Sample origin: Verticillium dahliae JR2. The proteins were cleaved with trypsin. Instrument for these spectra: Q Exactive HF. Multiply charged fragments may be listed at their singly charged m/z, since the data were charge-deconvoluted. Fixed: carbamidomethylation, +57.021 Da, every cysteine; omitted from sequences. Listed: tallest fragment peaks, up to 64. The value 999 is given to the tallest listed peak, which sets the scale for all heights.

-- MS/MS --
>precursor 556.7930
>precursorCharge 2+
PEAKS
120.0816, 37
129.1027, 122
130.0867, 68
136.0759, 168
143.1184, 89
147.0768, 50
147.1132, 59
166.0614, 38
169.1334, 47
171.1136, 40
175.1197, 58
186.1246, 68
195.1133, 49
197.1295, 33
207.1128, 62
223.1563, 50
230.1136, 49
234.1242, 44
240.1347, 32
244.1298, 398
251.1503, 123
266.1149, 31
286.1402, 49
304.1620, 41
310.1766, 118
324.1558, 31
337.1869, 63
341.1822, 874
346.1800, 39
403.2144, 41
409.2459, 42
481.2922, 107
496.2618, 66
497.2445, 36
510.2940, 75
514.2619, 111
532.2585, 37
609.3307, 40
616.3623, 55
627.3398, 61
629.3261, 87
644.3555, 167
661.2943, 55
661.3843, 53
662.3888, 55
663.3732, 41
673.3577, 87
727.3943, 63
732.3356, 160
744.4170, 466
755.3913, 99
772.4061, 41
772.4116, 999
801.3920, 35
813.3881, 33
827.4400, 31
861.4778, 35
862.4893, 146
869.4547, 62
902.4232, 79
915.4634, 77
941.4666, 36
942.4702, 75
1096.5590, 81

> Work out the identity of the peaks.
136.08 imm Y, 147.08 y1, 195.11 int(PP), 244.13 y2, 324.16 y3-NH3, 341.18 y3, 481.29 b4, 616.36 a5, 644.36 b5, 744.42 a6, 755.39 b6-NH3, 772.41 b6, 869.45 b7

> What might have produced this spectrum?
RPLNYQPPQ
Confidence in the match: highly likely, 90%

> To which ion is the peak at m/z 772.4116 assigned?
What appears at m/z 772.4116 is b6, namely the first 6 residues (RPLNYQ), charge 1+.

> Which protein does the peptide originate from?
Cyclin-dependent kinases regulatory subunit (BJF96_g652, A0A2J8CG78), residues 104 to 112.